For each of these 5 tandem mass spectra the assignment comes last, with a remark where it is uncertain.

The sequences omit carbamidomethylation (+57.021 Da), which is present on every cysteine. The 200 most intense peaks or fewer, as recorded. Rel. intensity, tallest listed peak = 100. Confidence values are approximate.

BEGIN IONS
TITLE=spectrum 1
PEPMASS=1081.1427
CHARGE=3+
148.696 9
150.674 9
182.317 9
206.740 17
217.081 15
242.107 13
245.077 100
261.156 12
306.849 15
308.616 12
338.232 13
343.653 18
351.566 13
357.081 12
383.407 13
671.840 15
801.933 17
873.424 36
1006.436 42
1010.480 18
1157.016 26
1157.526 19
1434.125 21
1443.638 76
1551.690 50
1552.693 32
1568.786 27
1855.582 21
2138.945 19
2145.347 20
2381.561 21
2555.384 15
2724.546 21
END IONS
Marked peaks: y2 = 261.156 | y8 = 873.424 | y9 = 1010.480 | y14 = 1551.690 | y18^2 = 1006.436 | b2 = 245.077 | y26-17^2 = 1434.125 | a2 = 217.081 | y14 M+1 = 1552.693
Best match: DELTDLDQSNVTEETPEGEEHPVADTENK
Estimated probability: 60%
Other possibilities: anything else (40%)
Neutral mass: 3240.406 Da

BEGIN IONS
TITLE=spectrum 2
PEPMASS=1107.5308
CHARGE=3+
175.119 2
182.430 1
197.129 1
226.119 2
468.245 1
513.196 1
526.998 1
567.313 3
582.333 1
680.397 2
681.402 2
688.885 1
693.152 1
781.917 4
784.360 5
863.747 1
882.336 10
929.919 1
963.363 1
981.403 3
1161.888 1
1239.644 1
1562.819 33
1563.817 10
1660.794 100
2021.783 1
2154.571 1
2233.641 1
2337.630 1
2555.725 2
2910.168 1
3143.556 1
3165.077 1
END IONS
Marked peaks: none made
Best match: not identified
Neutral mass: 3319.571 Da

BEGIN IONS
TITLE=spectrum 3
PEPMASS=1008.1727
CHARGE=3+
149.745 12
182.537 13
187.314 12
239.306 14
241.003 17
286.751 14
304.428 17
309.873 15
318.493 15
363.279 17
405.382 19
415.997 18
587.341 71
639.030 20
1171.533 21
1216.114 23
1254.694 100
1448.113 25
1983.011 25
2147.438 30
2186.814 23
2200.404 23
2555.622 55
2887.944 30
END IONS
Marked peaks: none made
Best match: not identified
Neutral mass: 3021.496 Da

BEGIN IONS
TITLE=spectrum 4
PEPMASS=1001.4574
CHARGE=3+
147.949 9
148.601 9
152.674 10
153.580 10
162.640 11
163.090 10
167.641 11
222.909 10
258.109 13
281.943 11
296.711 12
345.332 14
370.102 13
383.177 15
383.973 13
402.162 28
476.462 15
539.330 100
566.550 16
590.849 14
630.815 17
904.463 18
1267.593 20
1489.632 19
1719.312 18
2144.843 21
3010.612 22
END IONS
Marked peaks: none made
Best match: none found
Neutral mass: 3001.350 Da

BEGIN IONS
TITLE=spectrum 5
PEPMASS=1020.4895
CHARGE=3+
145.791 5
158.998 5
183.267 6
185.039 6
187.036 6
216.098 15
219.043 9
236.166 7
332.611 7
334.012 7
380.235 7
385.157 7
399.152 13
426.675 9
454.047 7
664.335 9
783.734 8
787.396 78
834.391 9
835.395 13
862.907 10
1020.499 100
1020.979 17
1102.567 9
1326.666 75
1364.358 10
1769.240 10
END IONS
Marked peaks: none made
Best match: no peptide assigned
Neutral mass: 3058.447 Da

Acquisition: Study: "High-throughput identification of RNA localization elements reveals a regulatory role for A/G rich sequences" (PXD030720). Sample species: Mus musculus. Proteolytic enzyme: trypsin. Tandem mass spectra were obtained on Q Exactive HF. Charge deconvolution was applied to those fragments whose charge was readable.